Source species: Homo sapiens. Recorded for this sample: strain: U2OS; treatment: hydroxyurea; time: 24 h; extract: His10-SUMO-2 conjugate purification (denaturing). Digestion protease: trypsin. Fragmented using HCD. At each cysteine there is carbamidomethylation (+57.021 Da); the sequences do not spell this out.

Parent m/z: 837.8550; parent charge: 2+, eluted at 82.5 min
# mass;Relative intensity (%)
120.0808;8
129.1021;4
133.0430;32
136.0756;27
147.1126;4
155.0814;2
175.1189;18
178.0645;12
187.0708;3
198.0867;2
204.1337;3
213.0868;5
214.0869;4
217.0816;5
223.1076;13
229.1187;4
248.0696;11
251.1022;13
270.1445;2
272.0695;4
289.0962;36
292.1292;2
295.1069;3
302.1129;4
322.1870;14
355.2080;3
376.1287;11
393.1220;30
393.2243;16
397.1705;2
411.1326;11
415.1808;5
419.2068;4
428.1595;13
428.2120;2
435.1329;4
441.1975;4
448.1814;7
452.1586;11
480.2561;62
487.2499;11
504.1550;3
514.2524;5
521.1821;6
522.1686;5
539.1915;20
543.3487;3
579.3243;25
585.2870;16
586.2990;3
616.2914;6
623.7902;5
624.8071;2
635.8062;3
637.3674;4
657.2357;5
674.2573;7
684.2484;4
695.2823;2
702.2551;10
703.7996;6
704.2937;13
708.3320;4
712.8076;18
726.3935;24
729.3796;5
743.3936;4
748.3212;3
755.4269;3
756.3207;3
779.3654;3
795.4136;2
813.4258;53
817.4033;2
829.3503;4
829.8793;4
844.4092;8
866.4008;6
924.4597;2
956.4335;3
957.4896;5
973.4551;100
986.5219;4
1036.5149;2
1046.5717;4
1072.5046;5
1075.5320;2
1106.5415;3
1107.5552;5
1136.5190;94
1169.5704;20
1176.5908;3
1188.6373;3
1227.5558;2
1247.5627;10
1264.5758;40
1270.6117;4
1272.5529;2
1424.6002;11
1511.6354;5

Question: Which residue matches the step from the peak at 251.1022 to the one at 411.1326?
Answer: Spacing 160.0304 -> cysteine (C) with carbamidomethylation, residue mass 160.0306.

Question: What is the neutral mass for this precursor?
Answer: The value is 1673.695 Da, the product of (m/z − 1.00728) and 2.

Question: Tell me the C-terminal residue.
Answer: Residue: arginine (R).

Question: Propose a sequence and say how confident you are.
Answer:
1. YSCQYCSFVSAFR 99%

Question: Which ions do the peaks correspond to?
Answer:
* 973.4551 = y8
* 1136.5190 = y9
* 480.2561 = y4
* 813.4258 = y7
* 1264.5758 = y10
* 289.0962 = int(CQ)
* 133.0430 = immonium C(cam)
* 393.1220 = b3-H2O
* 136.0756 = immonium Y
* 579.3243 = y5
* 726.3935 = y6
* 539.1915 = b4
* 712.8076 = y11++
* 175.1189 = y1
* 393.2243 = y3
* 322.1870 = y2
* 704.2937 = y11-NH3++
* 223.1076 = a2
* 251.1022 = b2
* 411.1326 = b3
* 452.1586 = int(CQY)
* 248.0696 = int(SC)
* 376.1287 = int(SCQ)
* 1424.6002 = y11
* 702.2551 = b5
* 120.0808 = immonium F
* 674.2573 = a5
* 703.7996 = y11-H2O++
* 521.1821 = b4-H2O
* 1511.6354 = y12
* 623.7902 = y10-H2O++
* 522.1686 = b4-NH3
* 684.2484 = b5-H2O
* 756.3207 = y12++
* 956.4335 = y8-NH3
* 292.1292 = int(QY)
* 795.4136 = y7-H2O

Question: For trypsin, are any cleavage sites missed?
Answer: Count: 0.

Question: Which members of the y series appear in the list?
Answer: y1, y2, y3, y4, y5, y6, y7, y8, y9, y10, y11 and y12.

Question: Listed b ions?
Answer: b2, b3, b4 and b5.